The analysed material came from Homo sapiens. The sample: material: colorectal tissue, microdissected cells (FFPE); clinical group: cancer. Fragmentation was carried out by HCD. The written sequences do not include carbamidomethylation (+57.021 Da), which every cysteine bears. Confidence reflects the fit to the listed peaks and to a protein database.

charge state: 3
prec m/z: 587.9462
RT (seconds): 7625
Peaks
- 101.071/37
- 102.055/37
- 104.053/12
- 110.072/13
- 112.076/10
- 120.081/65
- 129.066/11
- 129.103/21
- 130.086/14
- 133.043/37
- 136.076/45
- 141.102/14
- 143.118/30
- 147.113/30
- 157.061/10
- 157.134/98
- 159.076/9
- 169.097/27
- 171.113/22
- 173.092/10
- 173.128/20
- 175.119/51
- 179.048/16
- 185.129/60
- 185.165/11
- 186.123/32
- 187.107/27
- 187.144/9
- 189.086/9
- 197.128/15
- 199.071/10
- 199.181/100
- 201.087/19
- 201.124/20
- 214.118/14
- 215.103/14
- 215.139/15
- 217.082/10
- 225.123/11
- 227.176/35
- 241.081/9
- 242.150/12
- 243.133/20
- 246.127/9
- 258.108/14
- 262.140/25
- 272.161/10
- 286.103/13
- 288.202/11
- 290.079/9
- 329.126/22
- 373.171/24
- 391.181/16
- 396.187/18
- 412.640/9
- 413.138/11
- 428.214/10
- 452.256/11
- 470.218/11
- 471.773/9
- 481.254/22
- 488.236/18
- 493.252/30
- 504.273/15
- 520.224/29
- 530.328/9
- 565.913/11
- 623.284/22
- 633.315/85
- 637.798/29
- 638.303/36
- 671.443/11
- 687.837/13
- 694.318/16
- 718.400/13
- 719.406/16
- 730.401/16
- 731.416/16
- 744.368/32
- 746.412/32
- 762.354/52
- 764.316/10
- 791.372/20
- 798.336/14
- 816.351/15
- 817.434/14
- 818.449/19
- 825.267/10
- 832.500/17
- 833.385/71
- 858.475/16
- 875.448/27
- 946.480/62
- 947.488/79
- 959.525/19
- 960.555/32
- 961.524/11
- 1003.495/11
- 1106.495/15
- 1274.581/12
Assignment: ALSSEPACLAEIEEDK (confidence 99%)
Modified residues: only the fixed ones; Molecular formula: C73H120N18O30S; Calculated mass: 1760.8138 Da; Mass error: +1.7 ppm; Explained intensity: 36%; Protein match: DNA-dependent protein kinase catalytic subunit (PRKDC, P78527); Residues: 3340-3355; Organism: Homo sapiens; Residues whose order the peaks leave open: A1-L2, S4-E5, P6-A7
Annotated peaks:
* 102.055 = immonium E
* 129.103 = y1-H2O
* 130.086 = y1-NH3
* 133.043 = immonium C(cam)
* 147.113 = y1
* 157.134 = a2
* 185.129 = b2
* 262.140 = y2
* 272.161 = b3
* 329.126 = int. PAC
* 373.171 = y3-H2O
* 391.181 = y3
* 470.218 = b5-H2O
* 488.236 = b5
* 520.224 = y4
* 633.315 = y5
* 637.798 = y11++
* 638.303 = b7-H2O
* 762.354 = y6
* 798.336 = b8-H2O
* 816.351 = b8
* 833.385 = y7
* 946.480 = y8
* 1106.495 = y9
* 1274.581 = y11